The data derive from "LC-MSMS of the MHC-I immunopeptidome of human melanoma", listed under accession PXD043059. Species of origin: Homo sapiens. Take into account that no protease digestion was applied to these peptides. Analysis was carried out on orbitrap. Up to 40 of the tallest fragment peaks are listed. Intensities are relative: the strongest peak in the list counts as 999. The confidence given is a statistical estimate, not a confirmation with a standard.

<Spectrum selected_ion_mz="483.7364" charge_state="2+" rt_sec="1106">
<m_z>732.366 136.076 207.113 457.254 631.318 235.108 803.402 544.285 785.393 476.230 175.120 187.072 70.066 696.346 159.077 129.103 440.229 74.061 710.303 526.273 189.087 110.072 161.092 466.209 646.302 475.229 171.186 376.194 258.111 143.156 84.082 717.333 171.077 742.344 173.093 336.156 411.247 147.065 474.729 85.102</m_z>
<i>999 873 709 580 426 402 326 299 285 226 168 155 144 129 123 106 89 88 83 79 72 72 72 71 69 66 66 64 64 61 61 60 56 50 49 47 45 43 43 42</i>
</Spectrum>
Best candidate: YATSSPGQR (prob. 99%)
Mods: none | Molecular formula: C40H63N13O15 | Calculated mass: 965.4567 Da | Precursor error: +1.6 ppm | Matched intensity: 79% | Bonds covered: 6 of 8 | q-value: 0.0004 | Protein match: Tumor necrosis factor receptor superfamily member 14 (TNFRSF14, Q92956) | Protein positions: 141-149 | Organism: Homo sapiens | Measured neutral mass: 965.458 Da | Residues the ladder does not order: P6-Q8
Ions assigned:
70.066	imm(P)
74.061	imm(T)
136.076	imm(Y)
161.092	int TS-CO
171.077	int TS-H2O
173.093	int AT
175.120	y1
189.087	int TS
207.113	a2
235.108	b2
336.156	b3
440.229	y4-NH3
457.254	y4
474.729	p-H2O(2+)
475.229	p-NH3(2+)
526.273	y5-H2O
544.285	y5
631.318	y6
732.366	y7
785.393	y8-H2O
803.402	y8